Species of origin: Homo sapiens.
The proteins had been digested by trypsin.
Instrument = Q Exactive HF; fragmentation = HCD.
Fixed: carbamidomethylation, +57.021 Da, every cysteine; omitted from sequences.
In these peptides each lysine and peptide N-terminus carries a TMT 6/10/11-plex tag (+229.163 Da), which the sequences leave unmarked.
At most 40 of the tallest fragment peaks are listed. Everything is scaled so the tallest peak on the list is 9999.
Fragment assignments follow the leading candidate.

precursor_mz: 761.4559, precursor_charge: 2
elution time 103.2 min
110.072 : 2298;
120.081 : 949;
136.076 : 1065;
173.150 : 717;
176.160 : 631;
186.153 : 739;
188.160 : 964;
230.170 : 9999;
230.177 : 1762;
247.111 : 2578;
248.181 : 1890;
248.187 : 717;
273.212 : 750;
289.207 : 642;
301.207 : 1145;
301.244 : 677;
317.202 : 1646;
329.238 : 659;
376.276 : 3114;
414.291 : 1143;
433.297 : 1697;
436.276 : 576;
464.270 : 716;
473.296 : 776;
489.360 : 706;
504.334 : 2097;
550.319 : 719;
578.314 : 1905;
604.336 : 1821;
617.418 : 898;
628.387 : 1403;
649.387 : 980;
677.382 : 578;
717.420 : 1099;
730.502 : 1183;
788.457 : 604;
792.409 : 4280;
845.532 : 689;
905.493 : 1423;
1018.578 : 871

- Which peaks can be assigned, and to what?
  376.276	y1
433.297	y2
504.334	y3
617.418	y4
730.502	y5
845.532	y6
317.202	b1
464.270	b2
578.314	b3
677.382	b4
792.409	b5
905.493	b6
1018.578	b7
289.207	a1
436.276	a2
550.319	a3
649.387	a4
120.081	immonium F
230.170	intact tag

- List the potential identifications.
  SFNVDLLAGK (high)

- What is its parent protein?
  Galectin-8 (LGALS8, O00214), residues 213 to 222.

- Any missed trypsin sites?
  None were missed.

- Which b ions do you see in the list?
  b1, b2, b3, b4, b5, b6 and b7.

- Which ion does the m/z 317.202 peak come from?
  What appears at m/z 317.202 is b1, namely the first residue (S), charge 1+.